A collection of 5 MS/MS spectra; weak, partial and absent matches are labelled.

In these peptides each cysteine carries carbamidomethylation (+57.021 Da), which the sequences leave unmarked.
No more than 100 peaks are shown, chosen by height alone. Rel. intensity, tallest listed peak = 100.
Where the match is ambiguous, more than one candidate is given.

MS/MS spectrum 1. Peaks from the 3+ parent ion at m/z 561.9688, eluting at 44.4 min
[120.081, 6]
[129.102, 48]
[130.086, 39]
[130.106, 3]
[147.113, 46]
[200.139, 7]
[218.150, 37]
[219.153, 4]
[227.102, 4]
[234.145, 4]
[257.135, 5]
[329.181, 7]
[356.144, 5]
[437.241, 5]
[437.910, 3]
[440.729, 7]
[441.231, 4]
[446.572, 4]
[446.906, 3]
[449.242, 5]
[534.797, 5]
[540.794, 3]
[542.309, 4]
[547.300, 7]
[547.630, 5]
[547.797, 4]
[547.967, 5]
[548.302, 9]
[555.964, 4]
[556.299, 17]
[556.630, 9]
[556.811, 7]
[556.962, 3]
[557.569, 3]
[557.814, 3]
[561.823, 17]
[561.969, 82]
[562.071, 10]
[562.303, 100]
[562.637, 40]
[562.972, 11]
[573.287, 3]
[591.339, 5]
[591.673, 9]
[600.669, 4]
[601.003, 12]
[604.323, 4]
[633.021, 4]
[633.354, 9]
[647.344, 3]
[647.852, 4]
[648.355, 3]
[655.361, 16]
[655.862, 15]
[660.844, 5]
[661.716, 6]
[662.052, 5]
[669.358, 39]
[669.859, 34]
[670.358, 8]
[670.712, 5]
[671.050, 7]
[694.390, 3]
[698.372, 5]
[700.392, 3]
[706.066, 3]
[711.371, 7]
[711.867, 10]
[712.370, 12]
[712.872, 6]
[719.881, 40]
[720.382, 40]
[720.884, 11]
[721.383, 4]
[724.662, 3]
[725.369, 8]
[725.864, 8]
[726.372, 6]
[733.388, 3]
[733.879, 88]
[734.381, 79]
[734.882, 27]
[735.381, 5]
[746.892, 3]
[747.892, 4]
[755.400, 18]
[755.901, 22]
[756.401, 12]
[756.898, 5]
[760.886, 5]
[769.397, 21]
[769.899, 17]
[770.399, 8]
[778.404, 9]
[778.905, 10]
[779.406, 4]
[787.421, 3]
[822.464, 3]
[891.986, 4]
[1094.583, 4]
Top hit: [Carbamyl]-GRFTVHRITPEEAK
Assignment confidence: fair
Annotated peaks: 147.113 (y1), 218.150 (y2), 573.287 (y5), 787.421 (y7), 540.794 (y9^2), 257.135 (b2), 604.323 (b5), 449.242 (b7^2), 669.358 (b11^2), 733.879 (b12^2), 769.397 (b13^2), 129.102 (y1-H2O), 130.086 (y1-NH3), 200.139 (y2-H2O), 329.181 (y3-H2O), 440.729 (b7-NH3^2), 1094.583 (b9-NH3), 547.300 (b9-H2O^2), 660.844 (b11-NH3^2), 725.369 (b12-NH3^2), 760.886 (b13-NH3^2), 555.964 (prec-H2O^3), 561.969 (prec^3), 227.102 (int PE), 356.144 (int PEE), 441.231 (int ITPE), 120.081 (imm(F)), 130.106 (y1-H2O isotope), 219.153 (y2 isotope), 547.797 (b9-H2O^2 isotope), 562.303 (prec^3 isotope), 562.637 (prec^3 2nd isotope), 562.972 (prec^3 3rd isotope), 669.859 (b11^2 isotope), 670.358 (b11^2 2nd isotope), 725.864 (b12-NH3^2 isotope), 726.372 (b12-NH3^2 2nd isotope), 734.381 (b12^2 isotope), 734.882 (b12^2 2nd isotope), 735.381 (b12^2 3rd isotope), 769.899 (b13^2 isotope), 770.399 (b13^2 2nd isotope)

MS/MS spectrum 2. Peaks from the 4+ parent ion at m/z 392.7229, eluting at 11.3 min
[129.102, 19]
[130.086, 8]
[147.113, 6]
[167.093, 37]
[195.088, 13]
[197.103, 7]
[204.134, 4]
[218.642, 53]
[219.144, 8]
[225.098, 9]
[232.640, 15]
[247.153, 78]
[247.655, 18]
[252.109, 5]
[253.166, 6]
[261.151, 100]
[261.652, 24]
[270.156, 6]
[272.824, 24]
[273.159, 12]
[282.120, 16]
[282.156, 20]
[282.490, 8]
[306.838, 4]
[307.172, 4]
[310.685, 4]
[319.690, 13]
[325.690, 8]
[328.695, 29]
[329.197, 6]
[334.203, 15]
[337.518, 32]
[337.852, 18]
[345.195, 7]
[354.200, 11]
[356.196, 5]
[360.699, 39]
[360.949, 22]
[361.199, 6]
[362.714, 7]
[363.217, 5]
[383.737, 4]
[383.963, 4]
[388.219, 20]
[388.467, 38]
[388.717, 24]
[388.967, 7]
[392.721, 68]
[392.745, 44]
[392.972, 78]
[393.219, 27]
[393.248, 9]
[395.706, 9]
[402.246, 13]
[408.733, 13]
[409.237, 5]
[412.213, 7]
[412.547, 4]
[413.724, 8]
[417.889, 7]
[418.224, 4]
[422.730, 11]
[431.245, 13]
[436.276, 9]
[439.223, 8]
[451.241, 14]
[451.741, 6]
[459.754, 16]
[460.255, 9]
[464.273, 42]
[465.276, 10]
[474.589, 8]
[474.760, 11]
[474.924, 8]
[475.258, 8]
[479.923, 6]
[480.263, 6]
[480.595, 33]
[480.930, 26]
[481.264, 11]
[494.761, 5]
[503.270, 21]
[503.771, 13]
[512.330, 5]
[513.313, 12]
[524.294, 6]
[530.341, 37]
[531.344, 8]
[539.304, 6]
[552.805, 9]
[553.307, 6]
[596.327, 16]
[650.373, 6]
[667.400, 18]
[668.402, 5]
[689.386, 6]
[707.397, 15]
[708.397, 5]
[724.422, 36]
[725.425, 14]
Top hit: unknown

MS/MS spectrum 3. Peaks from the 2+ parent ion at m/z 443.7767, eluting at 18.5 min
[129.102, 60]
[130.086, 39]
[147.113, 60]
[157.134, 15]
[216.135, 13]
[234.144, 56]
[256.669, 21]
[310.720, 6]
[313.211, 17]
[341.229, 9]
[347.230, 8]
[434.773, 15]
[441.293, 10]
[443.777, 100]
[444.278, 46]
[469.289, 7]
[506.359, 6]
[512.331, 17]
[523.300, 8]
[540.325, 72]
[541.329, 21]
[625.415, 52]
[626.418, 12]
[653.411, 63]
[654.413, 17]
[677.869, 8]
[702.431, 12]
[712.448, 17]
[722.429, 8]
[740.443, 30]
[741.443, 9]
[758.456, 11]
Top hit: AIRQAISK
Assignment confidence: firm
Annotated peaks: 147.113 (y1), 234.144 (y2), 347.230 (y3), 702.431 (y6), 341.229 (b3), 469.289 (b4), 540.325 (b5), 653.411 (b6), 740.443 (b7), 129.102 (y1-H2O), 130.086 (y1-NH3), 216.135 (y2-H2O), 523.300 (b5-NH3), 722.429 (b7-H2O), 157.134 (a2), 441.293 (a4), 512.331 (a5), 625.415 (a6), 712.448 (a7), 434.773 (prec-H2O^2), 443.777 (prec^2), 444.278 (prec^2 isotope), 541.329 (b5 isotope), 626.418 (a6 isotope), 654.413 (b6 isotope), 741.443 (b7 isotope)

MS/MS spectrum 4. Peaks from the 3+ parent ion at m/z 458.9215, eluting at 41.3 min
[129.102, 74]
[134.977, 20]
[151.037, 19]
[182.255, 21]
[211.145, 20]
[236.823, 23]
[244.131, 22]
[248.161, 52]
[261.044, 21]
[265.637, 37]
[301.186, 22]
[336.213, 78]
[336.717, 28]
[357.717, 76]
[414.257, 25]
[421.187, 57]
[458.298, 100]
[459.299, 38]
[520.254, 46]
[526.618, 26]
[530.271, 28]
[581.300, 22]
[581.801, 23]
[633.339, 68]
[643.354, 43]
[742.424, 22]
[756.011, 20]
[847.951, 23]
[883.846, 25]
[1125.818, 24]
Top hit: [Carbamyl]-SKRDIVLVCNK
Assignment confidence: fair
Annotated peaks: 421.187 (y3), 520.254 (y4), 633.339 (y5), 530.271 (b4), 265.637 (b4^2), 643.354 (b5), 742.424 (b6), 129.102 (y1-H2O), 244.131 (y2-NH3)

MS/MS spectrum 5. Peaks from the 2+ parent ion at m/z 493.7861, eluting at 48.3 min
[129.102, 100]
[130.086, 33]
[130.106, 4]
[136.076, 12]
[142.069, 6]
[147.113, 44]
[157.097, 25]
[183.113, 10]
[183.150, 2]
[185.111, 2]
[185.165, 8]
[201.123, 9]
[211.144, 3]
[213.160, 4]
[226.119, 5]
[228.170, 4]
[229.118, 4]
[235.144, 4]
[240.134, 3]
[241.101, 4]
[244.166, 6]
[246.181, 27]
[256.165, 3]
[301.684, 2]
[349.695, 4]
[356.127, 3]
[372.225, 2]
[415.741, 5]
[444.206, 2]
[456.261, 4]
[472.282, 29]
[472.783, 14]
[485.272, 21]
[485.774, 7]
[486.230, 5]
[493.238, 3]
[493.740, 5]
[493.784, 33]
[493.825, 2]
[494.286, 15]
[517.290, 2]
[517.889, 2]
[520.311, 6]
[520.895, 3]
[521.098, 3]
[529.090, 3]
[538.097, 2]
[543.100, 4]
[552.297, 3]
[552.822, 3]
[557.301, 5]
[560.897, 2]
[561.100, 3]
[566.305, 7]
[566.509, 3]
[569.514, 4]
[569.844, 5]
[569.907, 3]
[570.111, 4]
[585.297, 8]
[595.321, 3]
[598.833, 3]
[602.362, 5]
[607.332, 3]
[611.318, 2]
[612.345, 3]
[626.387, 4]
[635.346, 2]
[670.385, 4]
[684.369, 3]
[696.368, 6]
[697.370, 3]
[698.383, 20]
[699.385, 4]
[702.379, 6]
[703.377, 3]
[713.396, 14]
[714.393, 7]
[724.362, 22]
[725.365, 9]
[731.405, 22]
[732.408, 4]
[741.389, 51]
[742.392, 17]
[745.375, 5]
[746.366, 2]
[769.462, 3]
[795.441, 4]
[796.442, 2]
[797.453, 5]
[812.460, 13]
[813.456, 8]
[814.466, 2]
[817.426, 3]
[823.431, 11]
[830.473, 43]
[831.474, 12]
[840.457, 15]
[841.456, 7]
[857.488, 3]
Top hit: [Carbamyl]-IVERAEVK
Assignment confidence: good
Annotated peaks: 147.113 (y1), 246.181 (y2), 602.362 (y5), 301.684 (y5^2), 731.405 (y6), 830.473 (y7), 415.741 (y7^2), 157.097 (b1), 256.165 (b2), 612.345 (b5), 741.389 (b6), 840.457 (b7), 130.086 (y1-NH3), 713.396 (y6-H2O), 812.460 (y7-H2O), 595.321 (b5-NH3), 724.362 (b6-NH3), 823.431 (b7-NH3), 129.102 (a1), 228.170 (a2), 485.272 (prec-NH3^2), 493.784 (prec^2), 201.123 (int VE-CO), 229.118 (int VE), 486.230 (int ERAE), 130.106 (a1 isotope), 485.774 (prec-NH3^2 isotope), 494.286 (prec^2 isotope), 714.393 (y6-H2O isotope), 725.365 (b6-NH3 isotope), 732.408 (y6 isotope), 742.392 (b6 isotope), 813.456 (y7-H2O isotope), 814.466 (y7-H2O 2nd isotope), 831.474 (y7 isotope), 841.456 (b7 isotope)

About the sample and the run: Derived from Trichoplusia ni. Human UBR4/KCMF1/CALM1 E4 ubiquitin ligase complexes (wild type and deletions of the KCMF1 ZZ-DZB domain, the UBR4 BS2 domain or the UBR4 UBL domain) were purified from insect cells. LC-MS identified insect proteins that copurify with the complexes, looking for proteins lost on domain deletion. Digests with three proteases were used to map the native N-termini of the copurified proteins. Each run is a combined search result covering several complex variants. The sample: strain: High Five cells; material: purified recombinant human UBR4/KCMF1/CALM1 complex with copurified insect proteins; extract: HisTrap affinity and size-exclusion purification. Enzyme used for proteolysis: trypsin. The fragmentation method was HCD, and the measurements were made on Orbitrap Exploris 480.